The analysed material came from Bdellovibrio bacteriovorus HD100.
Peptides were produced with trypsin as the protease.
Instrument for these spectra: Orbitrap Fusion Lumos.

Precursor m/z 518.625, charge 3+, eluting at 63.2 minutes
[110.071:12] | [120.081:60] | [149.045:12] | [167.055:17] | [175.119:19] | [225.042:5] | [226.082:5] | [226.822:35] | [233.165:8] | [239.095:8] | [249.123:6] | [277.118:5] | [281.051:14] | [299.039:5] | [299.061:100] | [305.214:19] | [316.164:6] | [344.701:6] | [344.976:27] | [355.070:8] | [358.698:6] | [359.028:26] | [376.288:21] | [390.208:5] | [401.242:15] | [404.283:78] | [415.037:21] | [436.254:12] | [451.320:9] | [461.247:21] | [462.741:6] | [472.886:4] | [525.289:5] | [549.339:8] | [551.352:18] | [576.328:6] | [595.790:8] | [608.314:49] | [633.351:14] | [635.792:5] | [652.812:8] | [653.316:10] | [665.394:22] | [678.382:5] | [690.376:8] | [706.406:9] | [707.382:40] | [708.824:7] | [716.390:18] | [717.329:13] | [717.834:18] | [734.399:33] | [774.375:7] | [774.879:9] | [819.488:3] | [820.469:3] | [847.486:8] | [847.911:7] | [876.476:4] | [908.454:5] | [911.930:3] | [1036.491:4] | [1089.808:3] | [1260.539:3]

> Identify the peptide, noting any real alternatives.
[TMTpro]-VDGGTIVFANTR - 0.99

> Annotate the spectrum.
404.283 → b1
120.081 → Imm-F
608.314 → y5
707.382 → y6
734.399 → b5
461.247 → y4
376.288 → a1
305.214 → cleaved tag
175.119 → y1
716.390 → b5-H2O
633.351 → b4
706.406 → a5
847.486 → b6
576.328 → b3
390.208 → y3
820.469 → y7
819.488 → a6

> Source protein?
RNA helicase (Bd1370, Q6MN90), residues 300 to 311.

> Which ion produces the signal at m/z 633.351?
m/z 633.351 is due to b4, that is, the first 4 residues (VDGG), charge 1+.